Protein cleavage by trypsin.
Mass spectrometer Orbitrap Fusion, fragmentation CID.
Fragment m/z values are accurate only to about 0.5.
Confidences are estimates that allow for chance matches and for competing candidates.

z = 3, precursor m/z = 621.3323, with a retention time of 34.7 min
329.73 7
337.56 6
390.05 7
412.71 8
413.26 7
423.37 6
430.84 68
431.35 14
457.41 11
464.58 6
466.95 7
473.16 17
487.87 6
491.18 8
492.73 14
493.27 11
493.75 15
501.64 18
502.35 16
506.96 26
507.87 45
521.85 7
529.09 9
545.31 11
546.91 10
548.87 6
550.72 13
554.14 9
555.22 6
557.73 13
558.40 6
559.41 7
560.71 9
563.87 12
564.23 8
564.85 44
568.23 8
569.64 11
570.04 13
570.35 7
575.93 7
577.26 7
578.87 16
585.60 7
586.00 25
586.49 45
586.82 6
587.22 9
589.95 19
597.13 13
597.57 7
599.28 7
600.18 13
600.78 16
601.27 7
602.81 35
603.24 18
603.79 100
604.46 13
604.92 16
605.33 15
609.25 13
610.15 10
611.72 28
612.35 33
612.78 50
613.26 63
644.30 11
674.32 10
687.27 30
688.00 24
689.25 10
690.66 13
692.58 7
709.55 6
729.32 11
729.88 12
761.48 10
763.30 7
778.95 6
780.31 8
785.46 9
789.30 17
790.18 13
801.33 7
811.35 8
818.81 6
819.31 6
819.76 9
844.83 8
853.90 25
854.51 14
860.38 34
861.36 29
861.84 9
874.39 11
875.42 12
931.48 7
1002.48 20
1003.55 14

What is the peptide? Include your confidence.
LKYPLTQSAPSTQNSAR (95%)

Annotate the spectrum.
763.30 y7 | 860.38 y8 | 430.84 y8^2 | 729.32 y14^2 | 502.35 b4 | 1002.48 b9 | 644.30 b12^2 | 1003.55 b9 13C

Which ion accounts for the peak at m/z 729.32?
That's y14^2 at m/z 729.32, in other words the last 14 residues (PLTQSAPSTQNSAR), charge 2+.

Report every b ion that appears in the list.
b4, b9 and b12.

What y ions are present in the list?
y7, y8 and y14.

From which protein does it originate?
Dem-like protein (At4g33400, Q9SZB7), residues 75 to 91.